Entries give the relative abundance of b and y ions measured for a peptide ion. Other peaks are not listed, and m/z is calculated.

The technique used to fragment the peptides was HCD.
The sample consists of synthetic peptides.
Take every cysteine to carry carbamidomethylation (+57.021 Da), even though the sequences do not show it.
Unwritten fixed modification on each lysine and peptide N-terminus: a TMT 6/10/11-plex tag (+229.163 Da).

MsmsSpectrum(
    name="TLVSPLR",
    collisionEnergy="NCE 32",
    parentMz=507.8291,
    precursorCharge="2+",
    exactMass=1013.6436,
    data=[(175.1190, 100, "y1"), (630.4024, 89, "b4"), (840.5392, 50, "b6"), (543.3704, 42, "b3"), (684.4403, 35, "y6"), (444.3019, 30, "b2"), (331.2179, 24, "b1"), (571.3562, 15, "y5"), (472.2878, 12, "y4"), (385.2558, 9, "y3"), (727.4551, 4, "b5"), (288.2030, 2, "y2")]
)

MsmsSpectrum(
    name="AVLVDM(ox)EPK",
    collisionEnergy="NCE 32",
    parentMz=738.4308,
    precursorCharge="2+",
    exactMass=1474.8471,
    data=[(473.3285, 100, "y2"), (727.4551, 54, "b5"), (400.2757, 50, "b2"), (513.3598, 47, "b3"), (301.2073, 36, "b1"), (612.4282, 27, "b4"), (749.4065, 15, "y4"), (1003.5331, 11, "b7"), (864.4334, 10, "y5"), (602.3711, 9, "y3"), (376.2757, 7, "y1"), (963.5018, 7, "y6"), (1076.5859, 7, "y7"), (1175.6543, 4, "y8"), (874.4905, 3, "b6")]
)

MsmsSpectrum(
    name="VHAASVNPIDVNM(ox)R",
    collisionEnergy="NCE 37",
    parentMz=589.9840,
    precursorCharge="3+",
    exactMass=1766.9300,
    data=[(269.1710, 100, "b3(2+)"), (348.2055, 87, "b5(2+)"), (466.2975, 87, "b2"), (233.6524, 83, "b2(2+)"), (304.6895, 81, "b4(2+)"), (650.2927, 51, "y5"), (695.4038, 48, "b5"), (537.3347, 46, "b3"), (608.3718, 44, "b4"), (797.4164, 36, "b13(2+)"), (860.4294, 33, "y7"), (329.2386, 30, "b1"), (454.7612, 24, "b7(2+)"), (535.2657, 22, "y4"), (908.5151, 22, "b7"), (763.3767, 17, "y6"), (430.7184, 16, "y7(2+)"), (175.1190, 14, "y1"), (794.4722, 11, "b6"), (436.1973, 10, "y3"), (974.4724, 8, "y8"), (397.7397, 5, "b6(2+)"), (503.2876, 5, "b8(2+)"), (322.1544, 2, "y2")]
)

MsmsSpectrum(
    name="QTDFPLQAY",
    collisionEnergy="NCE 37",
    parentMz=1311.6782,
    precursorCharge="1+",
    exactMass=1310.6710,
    data=[(574.3034, 100, "b3"), (721.3718, 23, "b4"), (358.2288, 17, "b1"), (818.4246, 9, "b5"), (459.2765, 7, "b2"), (931.5087, 6, "b6"), (1059.5673, 4, "b7"), (182.0812, 2, "y1"), (591.3137, 1, "y5")]
)

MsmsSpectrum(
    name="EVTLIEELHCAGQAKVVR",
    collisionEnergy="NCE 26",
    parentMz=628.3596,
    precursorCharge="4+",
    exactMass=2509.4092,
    data=[(609.3529, 100, "y9(2+)"), (677.8824, 100, "y10(2+)"), (452.2574, 50, "y10(3+)"), (672.4130, 50, "b4"), (489.9520, 25, "y11(3+)"), (529.3376, 25, "y8(2+)"), (647.3662, 25, "b9(2+)")]
)

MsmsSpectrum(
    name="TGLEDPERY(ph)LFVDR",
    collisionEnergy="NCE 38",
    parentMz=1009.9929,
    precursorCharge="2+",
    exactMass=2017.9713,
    data=[(745.3929, 100, "b5"), (175.1190, 52, "y1"), (637.8001, 25, "y9(2+)"), (630.3660, 14, "b4"), (331.2179, 11, "b1"), (501.3234, 11, "b3"), (1274.5929, 11, "y9"), (388.2393, 10, "b2"), (290.1459, 8, "y2"), (922.9371, 8, "b13(2+)"), (971.4883, 5, "b7"), (536.2827, 4, "y4"), (815.8894, 4, "b11(2+)"), (389.2143, 3, "y3"), (649.3668, 3, "y5"), (742.3552, 3, "b10(2+)"), (865.4236, 3, "b12(2+)"), (892.3964, 3, "y6"), (1844.8669, 3, "b13"), (564.2983, 2, "b8(2+)"), (816.3769, 2, "y12(2+)"), (844.8876, 2, "y13(2+)"), (524.7524, 1, "y7(2+)"), (685.8132, 1, "b9(2+)"), (1048.4976, 1, "y7")]
)

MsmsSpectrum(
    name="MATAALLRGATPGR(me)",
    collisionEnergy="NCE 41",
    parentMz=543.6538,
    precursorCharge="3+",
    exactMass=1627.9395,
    data=[(675.3697, 100, "b5"), (189.1346, 85, "y1"), (572.3151, 81, "y6"), (604.3326, 70, "b4"), (172.1080, 46, "y3(2+)"), (788.4538, 41, "b6"), (529.3231, 35, "b8(2+)"), (634.8753, 35, "y13(2+)"), (343.2088, 32, "y3"), (533.2955, 30, "b3"), (515.2936, 27, "y5"), (361.2107, 25, "b1"), (643.8762, 23, "b11(2+)"), (720.9133, 18, "b13(2+)"), (432.2478, 16, "b2"), (444.2565, 13, "y4"), (593.3524, 12, "b10(2+)"), (728.4162, 11, "y7"), (901.5378, 9, "b7"), (548.8329, 8, "y11(2+)"), (599.3568, 7, "y12(2+)"), (421.2538, 6, "y8(2+)"), (513.3143, 6, "y10(2+)"), (364.7117, 5, "y7(2+)"), (557.8339, 5, "b9(2+)"), (477.7958, 4, "y9(2+)"), (692.4026, 4, "b12(2+)"), (246.1561, 3, "y2")]
)

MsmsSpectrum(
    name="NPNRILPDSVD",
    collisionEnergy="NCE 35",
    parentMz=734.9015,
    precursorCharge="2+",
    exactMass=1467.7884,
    data=[(575.3325, 100, "b8(2+)"), (344.2131, 39, "b1"), (618.8485, 35, "b9(2+)"), (532.2249, 18, "y5"), (668.3828, 18, "b10(2+)"), (469.2927, 15, "b6(2+)"), (1125.5898, 12, "y10"), (937.5781, 7, "b6"), (412.7506, 6, "b5(2+)"), (517.8190, 5, "b7(2+)"), (711.4099, 5, "b4"), (824.4940, 5, "b5"), (233.1132, 3, "y2")]
)

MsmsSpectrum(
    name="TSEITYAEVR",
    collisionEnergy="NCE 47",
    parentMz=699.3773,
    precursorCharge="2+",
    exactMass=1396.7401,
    data=[(175.1190, 100, "y1"), (547.2925, 90, "b3"), (274.1874, 72, "y2"), (761.4243, 43, "b5"), (660.3766, 34, "b4"), (418.2499, 19, "b2"), (331.2179, 18, "b1"), (924.4876, 8, "b6"), (637.3304, 7, "y5"), (851.4622, 7, "y7"), (474.2671, 6, "y4"), (995.5247, 5, "b7"), (403.2299, 4, "y3"), (738.3781, 4, "y6"), (1067.5367, 3, "y9"), (1223.6357, 3, "b9")]
)

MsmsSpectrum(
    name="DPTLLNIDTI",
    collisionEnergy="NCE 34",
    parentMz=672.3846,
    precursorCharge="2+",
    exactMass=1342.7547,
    data=[(656.3817, 100, "b4"), (883.5087, 86, "b6"), (769.4657, 60, "b5"), (233.1496, 27, "y2"), (345.1971, 25, "b1"), (543.2976, 24, "b3"), (1111.6196, 19, "b8"), (996.5927, 13, "b7"), (132.1019, 7, "y1"), (442.2499, 4, "b2")]
)

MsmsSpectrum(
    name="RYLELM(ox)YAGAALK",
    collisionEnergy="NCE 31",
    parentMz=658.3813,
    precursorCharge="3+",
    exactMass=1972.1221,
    data=[(688.4555, 100, "y5"), (489.3598, 54, "y2"), (560.3969, 53, "y3"), (376.2757, 52, "y1"), (643.3442, 51, "b8(2+)"), (526.2940, 44, "b6(2+)"), (759.4926, 36, "y6"), (607.8257, 34, "b7(2+)"), (671.8550, 29, "b9(2+)"), (707.3735, 27, "b10(2+)"), (742.8921, 21, "b11(2+)"), (631.4340, 20, "y4"), (922.5559, 18, "y7"), (396.2343, 17, "b4(2+)"), (452.7763, 12, "b5(2+)"), (1051.5808, 9, "b6"), (549.3347, 8, "b2"), (791.4613, 7, "b4"), (904.5453, 7, "b5"), (799.4341, 6, "b12(2+)"), (1214.6440, 3, "b7"), (245.1835, 2, "y2(2+)"), (280.7021, 2, "y3(2+)"), (331.7130, 2, "b3(2+)"), (386.2713, 2, "b1"), (461.7816, 2, "y7(2+)"), (1182.6754, 2, "y9"), (1285.6812, 2, "b8"), (193.6393, 1, "b1(2+)"), (380.2499, 1, "y6(2+)"), (1069.5913, 1, "y8")]
)

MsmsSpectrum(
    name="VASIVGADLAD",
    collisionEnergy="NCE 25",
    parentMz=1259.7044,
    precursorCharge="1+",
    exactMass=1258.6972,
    data=[(1126.6670, 100, "b10"), (699.4603, 95, "b5"), (942.5458, 80, "b8"), (1055.6299, 59, "b9"), (600.3918, 57, "b4"), (827.5188, 45, "b7"), (756.4817, 29, "b6"), (400.2757, 15, "b2"), (329.2386, 10, "b1"), (487.3078, 10, "b3")]
)